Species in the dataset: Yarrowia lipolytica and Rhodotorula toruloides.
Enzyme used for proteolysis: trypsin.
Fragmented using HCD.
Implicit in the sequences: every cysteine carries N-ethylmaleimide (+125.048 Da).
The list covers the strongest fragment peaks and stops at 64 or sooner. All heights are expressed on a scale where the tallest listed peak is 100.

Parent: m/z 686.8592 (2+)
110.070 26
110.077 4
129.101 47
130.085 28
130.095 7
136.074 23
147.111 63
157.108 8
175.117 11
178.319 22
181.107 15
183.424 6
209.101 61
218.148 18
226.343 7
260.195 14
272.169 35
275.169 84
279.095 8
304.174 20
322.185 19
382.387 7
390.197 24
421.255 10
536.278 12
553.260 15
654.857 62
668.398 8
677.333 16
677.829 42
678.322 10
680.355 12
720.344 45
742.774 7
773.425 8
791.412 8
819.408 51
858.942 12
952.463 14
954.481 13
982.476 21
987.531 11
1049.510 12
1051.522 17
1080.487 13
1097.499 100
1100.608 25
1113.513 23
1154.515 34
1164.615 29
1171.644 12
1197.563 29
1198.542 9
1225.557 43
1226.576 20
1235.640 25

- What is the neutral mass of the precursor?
  1371.704 Da, found by subtracting 1.00728 from the m/z and multiplying the difference by 2.

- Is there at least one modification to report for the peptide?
  Yes - oxidation on M6.

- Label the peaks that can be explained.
  147.111 y1 | 654.857 precursor-CH4SO++ | 209.101 b2 | 129.101 y1-H2O | 1164.615 y10 | 130.085 y1-NH3 | 110.070 immonium H | 1100.608 y10-CH4SO | 1235.640 y11 | 1113.513 b10 | 304.174 b3-H2O | 322.185 b3 | 1051.522 y9 | 181.107 a2 | 260.195 y2 | 952.463 y8 | 1049.510 b10-CH4SO | 1171.644 y11-CH4SO | 536.278 b5 | 987.531 y9-CH4SO | 421.255 b4

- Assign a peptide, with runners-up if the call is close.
  HALVDM(ox)STIELK
Reliability: high

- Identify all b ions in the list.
  b2, b3, b4, b5 and b10.